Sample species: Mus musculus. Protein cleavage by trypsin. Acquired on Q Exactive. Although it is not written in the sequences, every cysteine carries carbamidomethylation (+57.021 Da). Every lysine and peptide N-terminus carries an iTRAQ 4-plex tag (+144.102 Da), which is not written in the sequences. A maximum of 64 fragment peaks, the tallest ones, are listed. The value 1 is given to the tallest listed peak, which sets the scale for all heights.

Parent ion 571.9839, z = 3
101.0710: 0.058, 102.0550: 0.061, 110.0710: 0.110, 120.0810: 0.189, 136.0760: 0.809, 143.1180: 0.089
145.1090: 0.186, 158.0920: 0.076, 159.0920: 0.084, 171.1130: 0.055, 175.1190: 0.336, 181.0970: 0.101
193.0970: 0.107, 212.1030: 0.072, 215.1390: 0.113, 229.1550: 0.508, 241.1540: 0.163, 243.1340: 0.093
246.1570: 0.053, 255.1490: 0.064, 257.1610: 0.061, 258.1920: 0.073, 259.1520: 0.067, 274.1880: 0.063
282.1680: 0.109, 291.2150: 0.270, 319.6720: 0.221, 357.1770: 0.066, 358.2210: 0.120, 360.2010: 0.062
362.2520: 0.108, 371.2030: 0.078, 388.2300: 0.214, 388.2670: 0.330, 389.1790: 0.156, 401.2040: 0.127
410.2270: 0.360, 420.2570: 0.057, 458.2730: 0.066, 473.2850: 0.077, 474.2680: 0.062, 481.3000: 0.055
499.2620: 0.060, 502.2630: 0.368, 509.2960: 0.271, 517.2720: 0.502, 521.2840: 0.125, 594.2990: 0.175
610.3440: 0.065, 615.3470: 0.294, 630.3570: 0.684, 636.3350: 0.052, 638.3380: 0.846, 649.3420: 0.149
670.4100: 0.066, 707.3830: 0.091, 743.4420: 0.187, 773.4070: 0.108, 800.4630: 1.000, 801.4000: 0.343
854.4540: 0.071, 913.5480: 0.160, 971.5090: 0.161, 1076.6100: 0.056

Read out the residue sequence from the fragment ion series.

With m/z 571.9839 and charge 3+, the precursor has a neutral mass of 1712.930 Da.

In the y series, reading runs from the C-terminus and begins at water plus a proton (19.018):
y1 175.1190: +156.1012 = R
y2 274.1880: +99.0690 = V
y3 388.2300: +114.0420 = N
y4 517.2720: +129.0420 = E
y5 630.3570: +113.0850 = L/I
y6 743.4420: +113.0850 = L/I
y7 800.4630: +57.0210 = G
y8 913.5480: +113.0850 = L/I
y9 1076.6100: +163.0620 = Y
From the end of the y ladder to the whole peptide (MH+): 637.33 = a gap (residues unknown)

b ladder, read from the N-terminal end, beginning with a proton (1.007):
b1 282.1680: +281.1607 = H with the terminal +144.10
b2 410.2270: +128.0590 = Q
b3 509.2960: +99.0690 = V
b4 638.3380: +129.0420 = E
b5 801.4000: +163.0620 = Y
b7 971.5090: +170.1090 = a gap (could be A + V, or G + L/I, in either order)

The peptide comes out as HQVEYLGLLENVR, calculated mass 1712.933 Da. Caveat: nothing in these steps tells L from I.

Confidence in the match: 0.99
Matched peaks: 175.1190 (y(1)), 274.1880 (y(2)), 388.2300 (y(3)), 517.2720 (y(4)), 630.3570 (y(5)), 743.4420 (y(6)), 800.4630 (y(7)), 913.5480 (y(8)), 1076.6100 (y(9)), 282.1680 (b(1)), 410.2270 (b(2)), 509.2960 (b(3)), 255.1490 (b(3)^2), 638.3380 (b(4)), 319.6720 (b(4)^2), 801.4000 (b(5)), 401.2040 (b(5)^2), 971.5090 (b(7)), 158.0920 (y(1)-NH3), 257.1610 (y(2)-NH3), 371.2030 (y(3)-NH3), 499.2620 (y(4)-H2O), 481.3000 (a(3)), 610.3440 (a(4)), 773.4070 (a(5)), 143.1180 (int. LG-CO), 171.1130 (int. LG), 215.1390 (int. LE-CO), 243.1340 (int. LE), 357.1770 (int. QVE), 101.0710 (imm. Q), 102.0550 (imm. E), 110.0710 (imm. H), 136.0760 (imm. Y), 145.1090 (intact tag)